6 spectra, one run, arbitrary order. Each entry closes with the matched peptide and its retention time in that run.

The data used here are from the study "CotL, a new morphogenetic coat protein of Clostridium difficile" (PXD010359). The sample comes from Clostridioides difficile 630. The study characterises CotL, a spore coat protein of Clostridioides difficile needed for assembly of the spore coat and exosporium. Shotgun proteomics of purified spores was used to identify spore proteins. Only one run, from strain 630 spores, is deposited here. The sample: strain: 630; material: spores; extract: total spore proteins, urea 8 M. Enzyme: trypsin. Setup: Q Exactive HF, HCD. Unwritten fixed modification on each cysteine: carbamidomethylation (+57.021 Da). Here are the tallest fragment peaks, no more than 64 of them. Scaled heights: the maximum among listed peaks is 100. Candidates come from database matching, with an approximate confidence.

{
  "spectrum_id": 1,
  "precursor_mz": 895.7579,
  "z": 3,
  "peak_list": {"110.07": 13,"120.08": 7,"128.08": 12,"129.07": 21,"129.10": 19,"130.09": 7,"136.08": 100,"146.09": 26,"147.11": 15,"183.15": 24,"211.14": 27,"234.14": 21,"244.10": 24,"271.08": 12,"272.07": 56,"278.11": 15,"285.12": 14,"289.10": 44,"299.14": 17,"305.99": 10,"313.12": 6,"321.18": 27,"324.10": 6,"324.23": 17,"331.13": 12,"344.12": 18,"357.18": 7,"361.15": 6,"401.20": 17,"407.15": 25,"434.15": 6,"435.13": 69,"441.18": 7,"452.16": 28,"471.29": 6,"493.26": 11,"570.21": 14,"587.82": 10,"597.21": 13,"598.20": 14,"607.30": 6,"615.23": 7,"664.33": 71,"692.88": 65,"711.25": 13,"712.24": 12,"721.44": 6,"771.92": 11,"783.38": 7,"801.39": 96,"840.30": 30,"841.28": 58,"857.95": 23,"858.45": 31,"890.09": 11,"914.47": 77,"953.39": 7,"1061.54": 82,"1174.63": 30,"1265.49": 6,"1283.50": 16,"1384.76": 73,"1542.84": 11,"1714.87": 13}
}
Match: QCYYNEIGDGTPLLFLHGNTASSK
Est. probability: 0.99
Identified fragments: imm(H) 110.07, imm(F) 120.08, y1-18 129.10, y1-17 130.09, imm(Y) 136.08, y1 147.11, int PL-28 183.15, int PL 211.14, y2 234.14, b2-18 271.08, b2-17 272.07, int YN 278.11, b2 289.10, y3 321.18, int CY 324.10, int PLL 324.23, int GDGT 331.13, int NEI 357.18, y8^2+ 401.20, b3-18 434.15, b3-17 435.13, int YYN 441.18, b3 452.16, int PLLF 471.29, y5 493.26, y11^2+ 587.82, b4-18 597.21, b4-17 598.20, y6 607.30, b4 615.23, y7 664.33, y13^2+ 692.88, b5-18 711.25, b5-17 712.24, int PLLFLH 721.44, y15^2+ 771.92, y8-18 783.38, y8 801.39, b6-18 840.30, b6-17 841.28, y17^2+ 857.95, y17^2+ M+1 858.45, prec-17^3+ 890.09, y9 914.47, b7-18 953.39, y10 1061.54, y11 1174.63, b11-18 1283.50, y13 1384.76, y15 1542.84, y17 1714.87
Elution time: 82.5 minutes

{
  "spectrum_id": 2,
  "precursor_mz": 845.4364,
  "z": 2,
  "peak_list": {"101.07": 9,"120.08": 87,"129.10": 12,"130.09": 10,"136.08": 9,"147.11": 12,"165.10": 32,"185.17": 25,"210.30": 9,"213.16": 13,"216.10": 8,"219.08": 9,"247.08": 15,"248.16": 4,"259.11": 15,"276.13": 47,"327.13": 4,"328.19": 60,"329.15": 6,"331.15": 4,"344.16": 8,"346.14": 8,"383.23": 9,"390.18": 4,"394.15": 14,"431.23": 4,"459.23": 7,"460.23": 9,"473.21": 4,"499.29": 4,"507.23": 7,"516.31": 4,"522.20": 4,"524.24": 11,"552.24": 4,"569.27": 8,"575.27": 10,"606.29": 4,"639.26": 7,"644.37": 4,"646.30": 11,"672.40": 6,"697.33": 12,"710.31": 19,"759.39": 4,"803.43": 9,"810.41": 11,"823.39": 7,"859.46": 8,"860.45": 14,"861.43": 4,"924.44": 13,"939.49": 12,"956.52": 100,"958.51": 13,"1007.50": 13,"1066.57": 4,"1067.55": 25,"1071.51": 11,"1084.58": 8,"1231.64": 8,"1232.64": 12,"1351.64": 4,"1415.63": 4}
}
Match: IVDMFQPSQQQQIK
Est. probability: 0.99
Identified fragments: imm(Q) 101.07, imm(F) 120.08, y1-18 129.10, y1-17 130.09, y1 147.11, a2 185.17, b2 213.16, int SQ 216.10, int DM-28 219.08, int DM 247.08, b3 328.19, int SQQ 344.16, int VDM 346.14, int DMF 394.15, a4 431.23, b4 459.23, y4-17 499.29, y4 516.31, int DMFQ 522.20, int PSQQQ 569.27, b5 606.29, y5 644.37, int PSQQQQ 697.33, y7 859.46, y8-17 939.49, y8 956.52, y9-18 1066.57, y9-17 1067.55, y9 1084.58, y10 1231.64, y10 M+1 1232.64
Probably co-isolated: FQNTQFTIADM[+15.9949]ETK (2+, m/z 845.39): y2 248.16, b2 276.13, b3 390.18, y4 524.24, y5 639.26, y6 710.31, y7 823.39, y8 924.44, y9 1071.51
Elution time: 59.4 minutes

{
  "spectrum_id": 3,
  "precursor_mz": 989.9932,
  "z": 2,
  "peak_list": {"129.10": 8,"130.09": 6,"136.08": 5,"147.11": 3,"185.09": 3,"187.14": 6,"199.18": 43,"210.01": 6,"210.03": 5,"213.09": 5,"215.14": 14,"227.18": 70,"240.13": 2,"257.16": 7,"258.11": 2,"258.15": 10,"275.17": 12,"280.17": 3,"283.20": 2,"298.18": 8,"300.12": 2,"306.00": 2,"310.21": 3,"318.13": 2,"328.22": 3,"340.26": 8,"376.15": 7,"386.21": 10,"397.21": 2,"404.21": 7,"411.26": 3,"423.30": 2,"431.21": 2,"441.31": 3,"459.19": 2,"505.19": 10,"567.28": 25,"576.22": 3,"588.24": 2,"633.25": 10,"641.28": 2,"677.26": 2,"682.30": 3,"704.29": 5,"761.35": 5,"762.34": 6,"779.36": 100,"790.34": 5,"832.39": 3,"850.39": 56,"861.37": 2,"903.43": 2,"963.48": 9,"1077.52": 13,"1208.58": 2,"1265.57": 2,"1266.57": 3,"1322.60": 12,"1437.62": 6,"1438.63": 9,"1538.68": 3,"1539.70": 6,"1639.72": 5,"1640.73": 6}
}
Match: LLITTDGGMNIAPDYEQK
Est. probability: 0.99
Identified fragments: y1-18 129.10, y1-17 130.09, imm(Y) 136.08, y1 147.11, int PD-28 185.09, int IT-28 187.14, a2 199.18, int PD 213.09, int IT 215.14, b2 227.18, y2-18 257.16, y2-17 258.15, y2 275.17, int TTD-18 300.12, int LIT-18 310.21, int TTD 318.13, int LIT 328.22, b3 340.26, int PDY 376.15, y3-18 386.21, int IAPD 397.21, y3 404.21, b4-18 423.30, int ITTD 431.21, b4 441.31, int PDYE 505.19, y4 567.28, int PDYEQ 633.25, y5 682.30, y6-18 761.35, y6 779.36, y7-18 832.39, y7 850.39, y8 963.48, y9 1077.52, y11 1265.57, y11 M+1 1266.57, y12 1322.60, y13 1437.62, y13 M+1 1438.63, y14 1538.68, y15 1639.72, y15 M+1 1640.73
Elution time: 74.7 minutes

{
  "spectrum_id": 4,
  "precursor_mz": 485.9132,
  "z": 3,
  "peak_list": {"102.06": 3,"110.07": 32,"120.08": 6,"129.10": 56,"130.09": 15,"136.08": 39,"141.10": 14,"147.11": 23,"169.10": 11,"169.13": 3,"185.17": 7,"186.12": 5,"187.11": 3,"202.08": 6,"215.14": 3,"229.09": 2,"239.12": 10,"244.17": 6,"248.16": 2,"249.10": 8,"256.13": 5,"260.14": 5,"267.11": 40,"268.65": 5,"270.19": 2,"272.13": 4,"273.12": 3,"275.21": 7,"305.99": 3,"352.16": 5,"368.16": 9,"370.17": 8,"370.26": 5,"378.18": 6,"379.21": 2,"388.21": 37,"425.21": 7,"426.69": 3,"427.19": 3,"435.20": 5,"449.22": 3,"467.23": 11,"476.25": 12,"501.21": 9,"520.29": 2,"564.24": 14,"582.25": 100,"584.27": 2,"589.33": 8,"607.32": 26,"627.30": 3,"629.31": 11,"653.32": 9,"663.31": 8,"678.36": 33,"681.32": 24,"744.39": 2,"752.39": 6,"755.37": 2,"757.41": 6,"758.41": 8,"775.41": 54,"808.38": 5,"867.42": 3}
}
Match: HETVDVPASNMKK
Est. probability: 0.99
Identified fragments: imm(E) 102.06, imm(H) 110.07, y1-18 129.10, y1-17 130.09, int PA-28 141.10, y1 147.11, int PA 169.10, int SN 202.08, a2 239.12, b2-18 249.10, int PAS 256.13, int MK 260.14, b2 267.11, int ASN 273.12, y2 275.21, b3 368.16, int PASN 370.17, y7-18^2+ 379.21, y7^2+ 388.21, b4-18 449.22, b4 467.23, int PASNM 501.21, y4 520.29, b5-18 564.24, b5 582.25, y5 607.32, int PASNMK 629.31, a6 653.32, b6-18 663.31, y6 678.36, b6 681.32, y7-18 757.41, y7 775.41
Elution time: 21.6 minutes

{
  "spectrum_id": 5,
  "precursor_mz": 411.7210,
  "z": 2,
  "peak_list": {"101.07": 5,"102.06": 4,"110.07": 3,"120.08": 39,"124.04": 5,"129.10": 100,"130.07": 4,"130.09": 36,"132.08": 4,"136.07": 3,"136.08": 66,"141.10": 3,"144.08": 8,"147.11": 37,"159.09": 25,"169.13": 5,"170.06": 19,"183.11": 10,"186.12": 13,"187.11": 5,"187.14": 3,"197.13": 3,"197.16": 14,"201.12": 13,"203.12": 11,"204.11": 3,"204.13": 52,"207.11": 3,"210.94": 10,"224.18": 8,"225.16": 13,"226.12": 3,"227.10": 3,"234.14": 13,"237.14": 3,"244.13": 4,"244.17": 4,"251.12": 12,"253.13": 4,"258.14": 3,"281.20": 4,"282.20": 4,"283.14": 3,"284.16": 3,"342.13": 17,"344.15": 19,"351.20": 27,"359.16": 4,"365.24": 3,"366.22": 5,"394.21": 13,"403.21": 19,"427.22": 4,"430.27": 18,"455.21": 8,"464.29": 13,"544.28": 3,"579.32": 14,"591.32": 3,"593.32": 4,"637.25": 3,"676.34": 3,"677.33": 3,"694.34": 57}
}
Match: KDDLFGK
Est. probability: 0.99
Identified fragments: imm(F) 120.08, y1-18 129.10, y1-17 130.09, y1 147.11, y2-18 186.12, y2-17 187.11, y2 204.13, b2-18 226.12, b2-17 227.10, b2 244.13, b3-17 342.13, int DDL 344.15, y3 351.20, b3 359.16, prec-17^2+ 403.21, b4-17 455.21, y4 464.29, y5 579.32, b6 676.34, y6 694.34
Elution time: 24.3 minutes

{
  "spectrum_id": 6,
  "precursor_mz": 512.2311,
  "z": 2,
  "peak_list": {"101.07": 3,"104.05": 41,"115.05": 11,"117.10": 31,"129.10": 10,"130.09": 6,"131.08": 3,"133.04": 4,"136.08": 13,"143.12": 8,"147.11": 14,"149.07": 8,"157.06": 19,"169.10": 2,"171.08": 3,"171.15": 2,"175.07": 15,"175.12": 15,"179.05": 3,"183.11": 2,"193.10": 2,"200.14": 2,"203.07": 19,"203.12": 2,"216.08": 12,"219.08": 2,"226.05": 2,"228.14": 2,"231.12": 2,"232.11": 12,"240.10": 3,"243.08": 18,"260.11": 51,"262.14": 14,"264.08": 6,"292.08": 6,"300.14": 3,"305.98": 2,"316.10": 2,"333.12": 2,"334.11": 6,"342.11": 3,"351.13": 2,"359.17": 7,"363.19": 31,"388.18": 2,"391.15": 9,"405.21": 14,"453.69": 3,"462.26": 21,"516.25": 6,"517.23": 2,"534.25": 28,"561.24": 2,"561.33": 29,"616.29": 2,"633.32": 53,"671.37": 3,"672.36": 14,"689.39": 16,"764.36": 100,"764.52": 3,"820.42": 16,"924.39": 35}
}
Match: VCMVETER
Est. probability: 0.99
Identified fragments: imm(M) 104.05, imm(C(cam)) 133.04, y1 175.12, int MV-28 203.12, int MV 231.12, a2 232.11, b2 260.11, int CM-28 264.08, int CM 292.08, y3-17 388.18, b3 391.15, y3 405.21, y7-18^2+ 453.69, y4-18 516.25, y4-17 517.23, y4 534.25, y5-17 616.29, y5 633.32, y6 764.36, y7 924.39
Elution time: 26.2 minutes